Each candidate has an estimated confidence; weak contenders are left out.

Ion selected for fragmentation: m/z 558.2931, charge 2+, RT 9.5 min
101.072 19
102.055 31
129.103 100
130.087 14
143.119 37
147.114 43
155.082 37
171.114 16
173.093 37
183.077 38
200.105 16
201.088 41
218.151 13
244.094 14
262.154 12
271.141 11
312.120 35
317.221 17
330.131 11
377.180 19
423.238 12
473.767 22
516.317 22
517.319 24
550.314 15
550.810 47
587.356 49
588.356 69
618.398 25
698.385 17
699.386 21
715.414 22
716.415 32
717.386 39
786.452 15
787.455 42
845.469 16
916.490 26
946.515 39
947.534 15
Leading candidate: EAEAQAAQVAK
Probability: 99%
Calculated monoisotopic mass: 1114.5619 Da | Precursor error: +8.8 ppm | Intensity explained: 47% | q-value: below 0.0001 | From protein: Methyl-accepting chemotaxis protein (C3Y92_00515, A0A4P6HF73) | Location: 365-375 | Observed mass: 1114.572 Da
Peak identities:
101.072 19 immonium Q
102.055 31 a1
129.103 100 y1-H2O
130.087 14 y1-NH3
143.119 37 ?
147.114 43 y1
155.082 37 ?
171.114 16 ?
173.093 37 a2
183.077 38 b2-H2O
200.105 16 ?
201.088 41 b2
218.151 13 y2
244.094 14 ?
262.154 12 ?
271.141 11 int. AQA
312.120 35 b3-H2O
317.221 17 y3
330.131 11 b3
377.180 19 ?
423.238 12 ?
473.767 22 ?
516.317 22 y5
517.319 24 ?
550.314 15 ?
550.810 47 ?
587.356 49 y6
588.356 69 ?
618.398 25 ?
698.385 17 y7-NH3
699.386 21 ?
715.414 22 y7
716.415 32 ?
717.386 39 ?
786.452 15 y8
787.455 42 ?
845.469 16 ?
916.490 26 ?
946.515 39 ?
947.534 15 ?

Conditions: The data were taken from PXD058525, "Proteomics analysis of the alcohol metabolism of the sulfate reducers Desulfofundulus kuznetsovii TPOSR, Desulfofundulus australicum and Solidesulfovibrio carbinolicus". Cleaved with trypsin. Which instrument and fragmentation? Orbitrap Exploris 480 and HCD.